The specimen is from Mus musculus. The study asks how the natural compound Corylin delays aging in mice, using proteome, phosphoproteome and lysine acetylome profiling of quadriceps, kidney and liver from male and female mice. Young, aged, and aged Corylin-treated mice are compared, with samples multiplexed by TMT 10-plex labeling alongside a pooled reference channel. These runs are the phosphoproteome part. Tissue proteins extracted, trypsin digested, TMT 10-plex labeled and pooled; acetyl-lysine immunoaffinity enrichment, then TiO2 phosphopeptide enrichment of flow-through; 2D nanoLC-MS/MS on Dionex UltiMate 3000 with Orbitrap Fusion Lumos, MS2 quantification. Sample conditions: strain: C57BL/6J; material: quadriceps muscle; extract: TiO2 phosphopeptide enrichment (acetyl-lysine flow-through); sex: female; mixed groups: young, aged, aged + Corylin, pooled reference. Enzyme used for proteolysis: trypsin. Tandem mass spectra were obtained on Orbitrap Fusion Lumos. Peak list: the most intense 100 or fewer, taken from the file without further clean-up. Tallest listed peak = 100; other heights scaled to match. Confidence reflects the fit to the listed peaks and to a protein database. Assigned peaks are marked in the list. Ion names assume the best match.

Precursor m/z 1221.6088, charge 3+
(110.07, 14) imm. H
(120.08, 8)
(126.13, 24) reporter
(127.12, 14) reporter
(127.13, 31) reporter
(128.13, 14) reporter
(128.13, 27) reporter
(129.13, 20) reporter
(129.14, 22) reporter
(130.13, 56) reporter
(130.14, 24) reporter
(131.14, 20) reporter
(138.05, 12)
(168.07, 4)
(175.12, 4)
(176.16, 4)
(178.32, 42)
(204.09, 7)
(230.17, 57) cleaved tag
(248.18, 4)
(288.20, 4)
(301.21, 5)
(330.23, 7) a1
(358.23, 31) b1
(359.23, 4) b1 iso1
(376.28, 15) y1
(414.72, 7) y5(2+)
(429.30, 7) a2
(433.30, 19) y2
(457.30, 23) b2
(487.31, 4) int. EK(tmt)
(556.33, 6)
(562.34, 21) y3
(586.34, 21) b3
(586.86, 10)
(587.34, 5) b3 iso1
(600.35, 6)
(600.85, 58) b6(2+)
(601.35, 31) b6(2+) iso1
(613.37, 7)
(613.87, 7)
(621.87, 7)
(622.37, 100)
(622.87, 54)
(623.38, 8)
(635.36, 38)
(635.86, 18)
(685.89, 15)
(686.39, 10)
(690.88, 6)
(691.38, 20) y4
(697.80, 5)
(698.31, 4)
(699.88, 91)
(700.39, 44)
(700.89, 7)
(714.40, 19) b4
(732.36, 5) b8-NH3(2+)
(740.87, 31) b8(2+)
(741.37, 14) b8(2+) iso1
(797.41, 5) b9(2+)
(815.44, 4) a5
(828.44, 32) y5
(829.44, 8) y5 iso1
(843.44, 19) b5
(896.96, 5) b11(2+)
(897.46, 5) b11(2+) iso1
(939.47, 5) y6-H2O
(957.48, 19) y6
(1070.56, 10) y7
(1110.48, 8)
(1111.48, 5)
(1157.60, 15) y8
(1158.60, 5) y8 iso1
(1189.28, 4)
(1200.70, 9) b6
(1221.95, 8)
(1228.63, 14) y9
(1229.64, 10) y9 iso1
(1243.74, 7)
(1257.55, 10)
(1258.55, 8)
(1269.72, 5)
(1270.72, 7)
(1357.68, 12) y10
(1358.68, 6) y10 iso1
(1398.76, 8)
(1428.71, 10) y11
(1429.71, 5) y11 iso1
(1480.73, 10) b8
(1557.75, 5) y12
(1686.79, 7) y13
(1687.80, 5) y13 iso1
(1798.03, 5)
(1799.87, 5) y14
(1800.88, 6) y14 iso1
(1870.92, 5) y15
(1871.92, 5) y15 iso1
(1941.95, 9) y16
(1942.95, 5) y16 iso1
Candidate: (tmt)-QVEQEK(tmt)C(triox)ELQAALEEAEASLEHEEGK(tmt) (confidence 45%) or (tmt)-QVEQEK(tmt)C(triox)EIQAALEEAEASLEHEEGK(tmt) (confidence 45%)